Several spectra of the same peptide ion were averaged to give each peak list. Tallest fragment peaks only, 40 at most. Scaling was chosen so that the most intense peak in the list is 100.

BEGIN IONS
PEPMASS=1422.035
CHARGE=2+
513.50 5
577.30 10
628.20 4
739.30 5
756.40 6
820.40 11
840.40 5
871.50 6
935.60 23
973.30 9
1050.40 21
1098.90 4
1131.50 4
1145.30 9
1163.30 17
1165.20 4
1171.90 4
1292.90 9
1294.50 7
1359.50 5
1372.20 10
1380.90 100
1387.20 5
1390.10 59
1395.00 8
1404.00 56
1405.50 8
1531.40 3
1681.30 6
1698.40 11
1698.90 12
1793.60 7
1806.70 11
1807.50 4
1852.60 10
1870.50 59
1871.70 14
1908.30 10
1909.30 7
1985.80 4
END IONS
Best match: EELEQQTDGDC[+57.0215]DEEDDDKDGEM[+15.9949]PK (probable, 90%)
Modifications: carbamidomethylation on C11 and oxidation on M22; Molecular formula: C109H167N29O56S2; Share of listed intensity explained: 41%; Backbone bonds with an ion: 10 of 23; Order taken from the database: L3-E4, Q5-T7, G9-D10, C11-E13, K18-D19, G20-K24
Marked peaks:
y(5)	577.30
y(7)	820.40
y(9)	1050.40
y(10)	1165.20
y(11)	1294.50
y(14)	1698.40
y(16)	1870.50
y(17)	1985.80
y(20)++	1171.90
y(22)++	1292.90
b(8)	973.30
b(10)	1145.30
b(15)	1793.60
y(12)-H2O	1405.50
y(16)-H2O	1852.60
y(19)-H2O++	1098.90
b(6)-H2O	739.30
b(7)-H2O	840.40
b(13)-H2O	1531.40
y(8) or y(16)++	935.60
y(16) M+1	1871.70

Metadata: The analysed material came from Rattus norvegicus. The fragmentation method was CID. Fragment m/z values are accurate only to about 0.5.